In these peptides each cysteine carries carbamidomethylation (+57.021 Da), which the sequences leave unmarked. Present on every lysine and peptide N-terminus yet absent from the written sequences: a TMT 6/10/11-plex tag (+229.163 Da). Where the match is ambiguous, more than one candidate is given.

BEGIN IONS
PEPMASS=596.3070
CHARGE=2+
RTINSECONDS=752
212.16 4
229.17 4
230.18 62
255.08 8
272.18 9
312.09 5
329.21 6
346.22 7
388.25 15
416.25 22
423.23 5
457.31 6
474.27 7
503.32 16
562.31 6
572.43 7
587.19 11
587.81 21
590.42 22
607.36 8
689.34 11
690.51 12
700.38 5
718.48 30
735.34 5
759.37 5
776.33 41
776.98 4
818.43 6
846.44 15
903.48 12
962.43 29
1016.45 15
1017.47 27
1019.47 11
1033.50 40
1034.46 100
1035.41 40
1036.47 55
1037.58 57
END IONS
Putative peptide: WSSQQGNR - very high, 99%
PTMs: only the fixed ones | Mass error: -0.1 ppm | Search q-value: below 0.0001
Peak identities: y2-NH3 272.18 | y3-NH3 329.21 | y3 346.22 | a1 388.25 | b1 416.25 | y4-NH3 457.31 | y4 474.27 | b2 503.32 | a3 562.31 | b3-H2O 572.43 | precursor-H2O(2+) 587.19 | b3 590.42 | y6 689.34 | b4-H2O 700.38 | b4 718.48 | y7-NH3 759.37 | y7 776.33 | a5 818.43 | b5 846.44 | b6 903.48 | b7 1017.47

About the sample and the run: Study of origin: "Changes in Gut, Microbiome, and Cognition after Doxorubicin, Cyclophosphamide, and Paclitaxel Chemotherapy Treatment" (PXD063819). The sample is from Mus musculus. Peptides were generated by digestion with trypsin. Which instrument? Orbitrap Eclipse. Fragment m/z values are accurate only to about 0.5.